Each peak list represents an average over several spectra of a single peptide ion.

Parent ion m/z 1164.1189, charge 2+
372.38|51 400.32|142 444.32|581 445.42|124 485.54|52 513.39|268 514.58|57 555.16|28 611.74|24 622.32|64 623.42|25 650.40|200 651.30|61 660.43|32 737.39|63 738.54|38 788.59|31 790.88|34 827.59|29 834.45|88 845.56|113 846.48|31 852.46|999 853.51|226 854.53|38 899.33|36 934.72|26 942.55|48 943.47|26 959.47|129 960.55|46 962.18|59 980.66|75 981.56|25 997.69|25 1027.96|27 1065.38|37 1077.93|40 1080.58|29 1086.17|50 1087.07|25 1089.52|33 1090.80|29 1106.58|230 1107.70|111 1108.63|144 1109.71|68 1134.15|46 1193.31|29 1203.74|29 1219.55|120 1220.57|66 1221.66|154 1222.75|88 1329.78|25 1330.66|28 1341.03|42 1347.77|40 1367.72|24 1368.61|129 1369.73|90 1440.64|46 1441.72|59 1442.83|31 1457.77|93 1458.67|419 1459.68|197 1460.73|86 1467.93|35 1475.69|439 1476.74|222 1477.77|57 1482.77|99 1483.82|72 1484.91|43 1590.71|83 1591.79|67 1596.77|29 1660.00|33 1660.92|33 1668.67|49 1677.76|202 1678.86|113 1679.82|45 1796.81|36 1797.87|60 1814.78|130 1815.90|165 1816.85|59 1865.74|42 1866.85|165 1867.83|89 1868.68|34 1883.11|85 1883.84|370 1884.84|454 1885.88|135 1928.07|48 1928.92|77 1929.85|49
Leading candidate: (+229.16)-GLLHSDQQLFNGGATDGLVR 0.99
Modified residues: a TMT 6/10/11-plex tag on the N-terminus
Molecular formula: C98[13C]4H164N29[15N]O32
Explained intensity: 81%
Bond coverage: 13 of 19
Source protein: Peroxidase 70 (PER70, A5H452)
Annotation:
444.32 → y4
660.43 → y6
845.56 → y9
959.47 → y10
1106.58 → y11
1219.55 → y12
1347.77 → y13
1475.69 → y14
1590.71 → y15
1677.76 → y16
1814.78 → y17
1928.07 → y18
400.32 → b2
513.39 → b3
650.40 → b4
737.39 → b5
852.46 → b6
980.66 → b7
1108.63 → b8
1221.66 → b9
1368.61 → b10
1482.77 → b11
1596.77 → b13
1883.84 → b16
1089.52 → y11-NH3
1330.66 → y13-NH3
1457.77 → y14-H2O
1458.67 → y14-NH3
1796.81 → y17-H2O
1797.87 → y17-NH3
834.45 → b6-H2O
1203.74 → b9-H2O
1866.85 → b16-NH3
372.38 → a2
622.32 → a4
1080.58 → a8
445.42 → y4 13C
514.58 → b3 13C
651.30 → b4 13C
846.48 → y9 13C
853.51 → b6 13C
960.55 → y10 13C
981.56 → b7 13C
1107.70 → y11 13C
1109.71 → b8 13C
1220.57 → y12 13C
1222.75 → b9 13C
1369.73 → b10 13C
1459.68 → y14-NH3 13C
1476.74 → y14 13C
1483.82 → b11 13C
1591.79 → y15 13C
1678.86 → y16 13C
1815.90 → y17 13C
1867.83 → b16-NH3 13C
1884.84 → b16 13C

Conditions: Sample from Zea mays. Fragmentation method: CID. Fragment m/z values are accurate only to about 0.5.